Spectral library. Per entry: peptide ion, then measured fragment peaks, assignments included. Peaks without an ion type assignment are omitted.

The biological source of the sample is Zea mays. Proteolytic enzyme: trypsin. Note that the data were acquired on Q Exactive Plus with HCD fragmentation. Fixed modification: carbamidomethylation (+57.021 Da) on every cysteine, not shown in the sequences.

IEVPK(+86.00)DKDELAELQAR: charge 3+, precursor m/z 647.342
101.072 78 imm. Q
102.056 86 imm. E
158.093 35 y1-17
175.120 152 y1
197.128 71 int. VP
201.088 36 int. AE
215.140 536 a2
243.135 999 b2
246.158 50 y2
342.204 47 b3
374.218 92 y3
487.300 182 y4
616.347 176 y5
687.382 306 y6
800.471 96 y7
929.514 120 y8
1044.538 159 y9
1172.629 97 y10
1173.647 58 y10 M+1
1287.660 189 y11
Match confidence: fairly high
Not ruled out: IEVPKDK(+86.00)DELAELQAR [very low]

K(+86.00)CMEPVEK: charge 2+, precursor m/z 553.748
102.056 243 imm. E
129.103 661 y1-18
130.087 259 y1-17
147.114 393 y1
258.146 411 y2-18
276.157 344 y2
326.173 238 int. EPV
421.124 125 int. CME
472.279 999 y4
583.314 187 y5-18
732.364 479 y6
892.394 444 y7
Match confidence: high

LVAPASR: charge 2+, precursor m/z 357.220
112.088 50 imm. R-17
158.094 45 y1-17
175.120 230 y1
185.166 789 a2
213.161 349 b2
215.625 306 y4^2
240.134 35 int. APA
251.143 45 y5^2
262.152 58 y2
268.165 87 int. VAP
333.189 113 y3
413.217 65 y4-17
430.243 550 y4
483.273 45 y5-18
484.257 70 y5-17
501.280 999 y5
600.347 175 y6
Match confidence: high

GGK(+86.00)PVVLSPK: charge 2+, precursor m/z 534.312
115.051 371 b2
129.103 316 y1-18
130.087 85 y1-17
147.113 184 y1
226.156 47 y2-18
244.167 264 y2
296.198 233 int. PVV
329.147 197 b3
331.200 260 y3
370.240 104 y7^2
409.282 86 int. PVVL
444.286 101 y4
496.316 220 int. PVVLS
543.353 173 y5
642.428 79 y6
721.466 55 y7-18
739.478 999 y7
Match confidence: high

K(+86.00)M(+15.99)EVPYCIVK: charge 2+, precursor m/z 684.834
102.056 113 imm. E
129.103 559 y1-18
130.087 145 y1-17
136.076 999 imm. Y
147.113 288 y1
246.182 144 y2
519.301 199 y4
779.414 990 y6
878.480 171 y7
1007.528 316 y8
1090.558 121 y9-64
Match confidence: high